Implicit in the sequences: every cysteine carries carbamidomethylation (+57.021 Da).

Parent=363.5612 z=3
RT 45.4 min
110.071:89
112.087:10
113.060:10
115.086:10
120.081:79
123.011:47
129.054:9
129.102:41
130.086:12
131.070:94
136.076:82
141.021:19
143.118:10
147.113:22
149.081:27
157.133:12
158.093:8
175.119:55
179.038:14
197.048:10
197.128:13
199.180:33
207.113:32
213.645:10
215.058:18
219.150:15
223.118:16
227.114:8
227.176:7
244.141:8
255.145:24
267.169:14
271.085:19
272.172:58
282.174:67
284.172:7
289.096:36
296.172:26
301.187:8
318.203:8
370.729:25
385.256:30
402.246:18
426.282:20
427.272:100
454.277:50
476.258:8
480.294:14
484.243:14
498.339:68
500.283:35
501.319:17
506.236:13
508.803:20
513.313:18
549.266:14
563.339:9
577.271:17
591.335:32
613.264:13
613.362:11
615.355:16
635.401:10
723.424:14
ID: SRPLHLLPR (confidence 99%)
Modified residues: none | Formula: C49H85N17O11 | Calculated mass: 1087.6614 Da | Mass error: +0.3 ppm | Explained intensity: 32% | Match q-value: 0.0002 | Order taken from the database: P3-L4
Peak assignments: 110.071 Imm-H, 112.087 Imm-R-NH3, 158.093 y1-NH3, 175.119 y1, 227.114 b2-NH3, 244.141 b2, 255.145 y2-NH3, 272.172 y2, 296.172 b5++, 318.203 y5++, 385.256 y3, 426.282 a4, 454.277 b4, 498.339 y4, 501.319 y8++, 563.339 a5, 591.335 b5, 635.401 y5

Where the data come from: Protein digestion was performed with trypsin. Instrument = Orbitrap Exploris 480; fragmentation = HCD.